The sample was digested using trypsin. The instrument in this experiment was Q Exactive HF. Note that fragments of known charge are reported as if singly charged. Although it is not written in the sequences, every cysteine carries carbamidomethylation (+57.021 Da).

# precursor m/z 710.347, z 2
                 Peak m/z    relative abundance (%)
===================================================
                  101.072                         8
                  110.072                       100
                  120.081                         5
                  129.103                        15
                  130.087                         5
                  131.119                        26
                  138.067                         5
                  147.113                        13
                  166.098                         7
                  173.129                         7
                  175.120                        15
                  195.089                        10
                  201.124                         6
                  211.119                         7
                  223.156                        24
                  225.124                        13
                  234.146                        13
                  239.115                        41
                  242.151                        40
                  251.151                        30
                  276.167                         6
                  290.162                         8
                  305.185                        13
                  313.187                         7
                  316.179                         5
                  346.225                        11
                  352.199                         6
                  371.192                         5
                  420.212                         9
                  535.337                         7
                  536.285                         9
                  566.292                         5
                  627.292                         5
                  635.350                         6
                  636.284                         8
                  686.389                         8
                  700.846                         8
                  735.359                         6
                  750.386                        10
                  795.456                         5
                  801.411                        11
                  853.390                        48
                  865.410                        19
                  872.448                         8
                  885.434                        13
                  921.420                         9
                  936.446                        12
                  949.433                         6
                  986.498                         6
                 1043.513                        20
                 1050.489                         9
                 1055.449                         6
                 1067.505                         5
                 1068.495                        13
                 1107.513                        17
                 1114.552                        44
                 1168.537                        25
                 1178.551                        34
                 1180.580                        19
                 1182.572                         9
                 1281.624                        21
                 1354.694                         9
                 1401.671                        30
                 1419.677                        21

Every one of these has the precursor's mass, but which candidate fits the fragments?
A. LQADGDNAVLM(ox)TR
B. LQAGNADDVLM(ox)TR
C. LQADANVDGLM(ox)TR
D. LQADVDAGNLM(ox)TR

It's B: LQAGNADDVLM(ox)TR.

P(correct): 99%
Marked peaks: [(101.072, "Imm-Q"), (175.120, "y1"), (225.124, "b2-NH3"), (242.151, "b2"), (276.167, "y2"), (313.187, "b3"), (352.199, "b4-H2O"), (536.285, "y4"), (635.350, "y5"), (686.389, "y6-CH4SO"), (750.386, "y6"), (801.411, "y7-CH4SO"), (865.410, "y7"), (872.448, "y8-CH4SO"), (936.446, "y8"), (986.498, "y9-CH4SO"), (1043.513, "y10-CH4SO"), (1050.489, "y9"), (1107.513, "y10"), (1114.552, "y11-CH4SO"), (1178.551, "y11")]